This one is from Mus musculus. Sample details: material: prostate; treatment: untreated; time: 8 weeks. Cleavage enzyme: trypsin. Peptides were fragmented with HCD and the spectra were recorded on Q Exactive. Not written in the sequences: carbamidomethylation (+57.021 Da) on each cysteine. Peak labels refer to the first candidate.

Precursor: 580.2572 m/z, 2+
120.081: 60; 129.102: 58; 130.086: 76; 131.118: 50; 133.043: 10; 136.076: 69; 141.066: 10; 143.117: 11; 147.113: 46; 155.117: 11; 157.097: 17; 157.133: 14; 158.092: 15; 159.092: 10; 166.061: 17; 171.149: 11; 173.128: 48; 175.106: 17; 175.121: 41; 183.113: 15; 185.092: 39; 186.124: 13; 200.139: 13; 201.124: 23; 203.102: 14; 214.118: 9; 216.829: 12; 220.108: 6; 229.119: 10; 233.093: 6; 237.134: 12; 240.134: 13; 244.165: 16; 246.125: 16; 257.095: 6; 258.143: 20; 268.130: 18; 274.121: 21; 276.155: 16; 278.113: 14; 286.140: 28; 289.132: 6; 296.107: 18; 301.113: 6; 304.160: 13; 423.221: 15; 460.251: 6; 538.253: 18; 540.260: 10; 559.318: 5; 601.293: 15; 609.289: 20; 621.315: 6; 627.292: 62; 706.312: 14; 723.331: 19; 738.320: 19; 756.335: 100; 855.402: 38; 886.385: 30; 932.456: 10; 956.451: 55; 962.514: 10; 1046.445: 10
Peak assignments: [(130.09, "y1-NH3"), (136.08, "immonium Y"), (120.08, "immonium F"), (129.10, "y1-H2O"), (147.11, "y1"), (886.39, "y7"), (274.12, "b2"), (609.29, "y5"), (258.14, "y2-H2O"), (723.33, "y6"), (538.25, "y4"), (246.13, "a2"), (276.16, "y2"), (423.22, "y3"), (706.31, "y6-NH3"), (1046.45, "y8"), (133.04, "immonium C(cam)"), (301.11, "int NAD")]
Call: LCYNADFEK [99%]
Intensity explained: 36%; Protein: Glutathione S-transferase Mu 7 (Gstm7, Q80W21); Residues: 114-122; Neutral mass: 1158.500 Da; Order not fixed by the main ion series: none
Probably mixed in: TTTVESSFMR, 2+, precursor 579.78. Ions: b2 203.10, y4 540.26, y5 627.29, y6 756.34, y7 855.40, y8 956.45